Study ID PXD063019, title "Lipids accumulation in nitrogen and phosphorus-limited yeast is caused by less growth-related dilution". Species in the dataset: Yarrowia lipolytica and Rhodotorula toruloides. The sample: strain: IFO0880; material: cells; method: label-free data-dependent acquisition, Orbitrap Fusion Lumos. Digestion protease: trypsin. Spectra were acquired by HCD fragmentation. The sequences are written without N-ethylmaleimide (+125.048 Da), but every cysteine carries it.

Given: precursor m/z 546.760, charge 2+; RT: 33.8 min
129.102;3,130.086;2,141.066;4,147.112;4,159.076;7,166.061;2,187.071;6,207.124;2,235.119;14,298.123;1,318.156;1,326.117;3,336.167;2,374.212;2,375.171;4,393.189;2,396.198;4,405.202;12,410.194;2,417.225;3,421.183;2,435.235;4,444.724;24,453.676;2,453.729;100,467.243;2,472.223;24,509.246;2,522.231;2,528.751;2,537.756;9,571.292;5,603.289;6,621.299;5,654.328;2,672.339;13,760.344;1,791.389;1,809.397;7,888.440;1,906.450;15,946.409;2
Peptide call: GEPHTVPCK (0.99)
Modifications: only the fixed ones
Theoretical neutral mass: 1091.5070 Da
Bonds covered: 7 of 8
Species: Rhodotorula toruloides
Measured neutral mass: 1091.505 Da
Peptide ends: one end was not made by the enzyme
Fragment ions: y1 = 147.112 | y2 = 375.171 | y3 = 472.223 | y4 = 571.292 | y5 = 672.339 | y6 = 809.397 | y6++ = 405.202 | y7 = 906.450 | y7++ = 453.729 | b2 = 187.071 | b4 = 421.183 | b5 = 522.231 | b6 = 621.299 | b8 = 946.409 | y1-H2O = 129.102 | y1-NH3 = 130.086 | y5-H2O = 654.328 | y6-H2O = 791.389 | y6-H2O++ = 396.198 | y7-H2O = 888.440 | y7-H2O++ = 444.724 | y8-H2O++ = 509.246 | b6-H2O = 603.289 | a2 = 159.076 | a4 = 393.189 | parent-H2O++ = 537.756 | int. PH-CO = 207.124 | int. PH = 235.119 | int. PC-CO = 298.123 | int. PHT-H2O = 318.156 | int. PC = 326.117 | int. PHT = 336.167 | int. PHTV = 435.235 | int. PHTVPC = 760.344